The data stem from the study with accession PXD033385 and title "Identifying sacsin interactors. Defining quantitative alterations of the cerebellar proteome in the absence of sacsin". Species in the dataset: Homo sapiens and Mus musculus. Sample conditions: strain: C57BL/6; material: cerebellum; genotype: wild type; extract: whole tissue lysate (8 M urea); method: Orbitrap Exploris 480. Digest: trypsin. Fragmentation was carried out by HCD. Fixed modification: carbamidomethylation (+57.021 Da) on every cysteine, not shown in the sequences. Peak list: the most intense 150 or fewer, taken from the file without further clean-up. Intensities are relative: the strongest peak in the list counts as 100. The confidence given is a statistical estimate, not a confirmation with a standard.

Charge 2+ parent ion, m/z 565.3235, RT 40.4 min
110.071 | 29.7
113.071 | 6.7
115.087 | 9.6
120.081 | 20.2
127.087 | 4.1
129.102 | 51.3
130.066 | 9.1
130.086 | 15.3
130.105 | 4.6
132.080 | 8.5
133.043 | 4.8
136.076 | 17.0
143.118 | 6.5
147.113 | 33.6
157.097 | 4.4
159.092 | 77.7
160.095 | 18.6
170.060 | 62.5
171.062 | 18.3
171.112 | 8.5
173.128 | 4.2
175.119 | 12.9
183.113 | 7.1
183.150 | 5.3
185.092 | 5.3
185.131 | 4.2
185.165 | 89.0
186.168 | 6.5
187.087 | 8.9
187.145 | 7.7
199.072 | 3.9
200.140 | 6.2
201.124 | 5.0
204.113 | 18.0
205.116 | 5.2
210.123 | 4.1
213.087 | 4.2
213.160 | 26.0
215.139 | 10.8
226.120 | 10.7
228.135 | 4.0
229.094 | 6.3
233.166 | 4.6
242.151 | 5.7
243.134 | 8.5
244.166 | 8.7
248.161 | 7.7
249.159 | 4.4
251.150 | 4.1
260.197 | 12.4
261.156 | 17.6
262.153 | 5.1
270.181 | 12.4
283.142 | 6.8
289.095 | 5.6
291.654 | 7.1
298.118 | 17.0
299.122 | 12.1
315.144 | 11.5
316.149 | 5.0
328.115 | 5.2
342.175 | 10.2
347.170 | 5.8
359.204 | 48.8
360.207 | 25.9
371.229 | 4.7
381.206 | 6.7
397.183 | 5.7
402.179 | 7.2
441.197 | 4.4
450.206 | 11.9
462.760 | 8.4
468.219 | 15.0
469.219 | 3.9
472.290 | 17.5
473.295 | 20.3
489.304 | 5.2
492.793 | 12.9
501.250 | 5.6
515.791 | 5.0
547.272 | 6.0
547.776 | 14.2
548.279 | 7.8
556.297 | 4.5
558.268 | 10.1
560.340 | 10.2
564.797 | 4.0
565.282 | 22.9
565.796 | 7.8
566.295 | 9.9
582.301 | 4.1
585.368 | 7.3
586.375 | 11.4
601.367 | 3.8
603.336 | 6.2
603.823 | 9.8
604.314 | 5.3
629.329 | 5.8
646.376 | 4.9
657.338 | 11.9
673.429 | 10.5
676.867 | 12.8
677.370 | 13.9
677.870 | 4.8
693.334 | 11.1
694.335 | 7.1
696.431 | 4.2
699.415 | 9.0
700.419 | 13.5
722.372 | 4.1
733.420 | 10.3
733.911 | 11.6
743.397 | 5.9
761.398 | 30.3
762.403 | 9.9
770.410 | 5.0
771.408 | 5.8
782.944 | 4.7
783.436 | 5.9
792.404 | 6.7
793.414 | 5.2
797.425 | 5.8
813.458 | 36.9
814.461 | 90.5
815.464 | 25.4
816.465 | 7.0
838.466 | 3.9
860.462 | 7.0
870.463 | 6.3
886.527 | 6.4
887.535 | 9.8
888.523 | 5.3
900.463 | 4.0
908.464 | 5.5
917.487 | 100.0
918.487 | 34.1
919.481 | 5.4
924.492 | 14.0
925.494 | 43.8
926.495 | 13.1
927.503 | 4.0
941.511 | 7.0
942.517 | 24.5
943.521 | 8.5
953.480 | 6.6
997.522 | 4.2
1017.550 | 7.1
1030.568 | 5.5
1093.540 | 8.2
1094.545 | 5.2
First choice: VIGVCQLVNK
Assignment confidence: 99%
PTMs: only the fixed ones; Formula: C49H88N14O14S; Calculated monoisotopic mass: 1128.6325 Da; Precursor error: -0.1 ppm; Explained intensity: 26%; Order not shown by the fragments: L7-V8
Fragment assignments: 917.487 -> y8 | 185.165 -> a2 | 129.102 -> y1-H2O | 918.487 -> y8 iso1 | 147.113 -> y1 | 761.398 -> y6 | 213.160 -> b2 | 261.156 -> y2 | 130.086 -> y1-NH3 | 270.181 -> b3 | 657.338 -> b6 | 762.403 -> y6 iso1 | 402.179 -> CQL internal | 860.462 -> y7 | 381.206 -> y6++ | 186.168 -> a2 iso1 | 501.250 -> VCQL internal | 1030.568 -> y9 | 515.791 -> y9++ | 133.043 -> Imm-C(cam) | 130.105 -> y1-H2O iso1 | 900.463 -> y8-NH3 | 601.367 -> y5
Looks chimeric with: WQNNLLPSR (2+, m/z 564.30): 175.119 -> y1 | 262.153 -> y2 | 315.144 -> b2 | 359.204 -> y3 | 472.290 -> y4 | 585.368 -> y5 | 699.415 -> y6 | 813.458 -> y7 | 941.511 -> y8 | 953.480 -> b8